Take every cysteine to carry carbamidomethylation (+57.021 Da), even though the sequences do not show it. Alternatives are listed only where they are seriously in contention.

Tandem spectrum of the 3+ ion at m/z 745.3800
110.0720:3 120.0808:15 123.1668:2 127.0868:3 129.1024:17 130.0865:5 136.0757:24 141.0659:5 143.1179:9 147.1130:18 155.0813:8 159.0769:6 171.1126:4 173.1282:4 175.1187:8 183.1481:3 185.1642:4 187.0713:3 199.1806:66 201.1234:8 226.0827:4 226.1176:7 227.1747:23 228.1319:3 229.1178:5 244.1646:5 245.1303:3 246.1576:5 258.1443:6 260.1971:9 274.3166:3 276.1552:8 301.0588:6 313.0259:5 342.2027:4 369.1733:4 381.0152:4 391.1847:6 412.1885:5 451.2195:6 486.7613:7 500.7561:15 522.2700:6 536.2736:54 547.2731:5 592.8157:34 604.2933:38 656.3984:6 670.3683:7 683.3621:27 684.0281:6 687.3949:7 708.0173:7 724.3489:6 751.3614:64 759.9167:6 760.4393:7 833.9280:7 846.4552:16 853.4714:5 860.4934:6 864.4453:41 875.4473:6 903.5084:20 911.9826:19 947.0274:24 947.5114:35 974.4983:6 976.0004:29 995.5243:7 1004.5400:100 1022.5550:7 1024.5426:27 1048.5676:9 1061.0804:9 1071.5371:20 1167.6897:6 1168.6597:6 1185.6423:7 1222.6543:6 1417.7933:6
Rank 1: ADPGAMSRPFGVALLFGGVDEK, probability 99%
Mods: none | Chemical formula: C100H156N26O30S | Share of listed intensity explained: 34% | Backbone bonds with an ion: 12 of 21 | Protein: Proteasome subunit alpha type-5 (PSMA5, P28066) | Organism: Homo sapiens | Precursor neutral mass: 2233.118 Da
Ion assignments:
y1	147.1130
y2	276.1552
y3	391.1847
y5	547.2731
y6	604.2933
y7	751.3614
y8	864.4453
y10	1048.5676
y16²⁺	846.4552
y17²⁺	911.9826
y19²⁺	976.0004
y20²⁺	1024.5426
y20³⁺	683.3621
b2	187.0713
y1-H2O	129.1024
y1-NH3	130.0865
y2-H2O	258.1443
a2	159.0769
internal-PGA	226.1176
immonium F	120.0808

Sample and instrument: The sample is from Homo sapiens. Precursors were fragmented using HCD.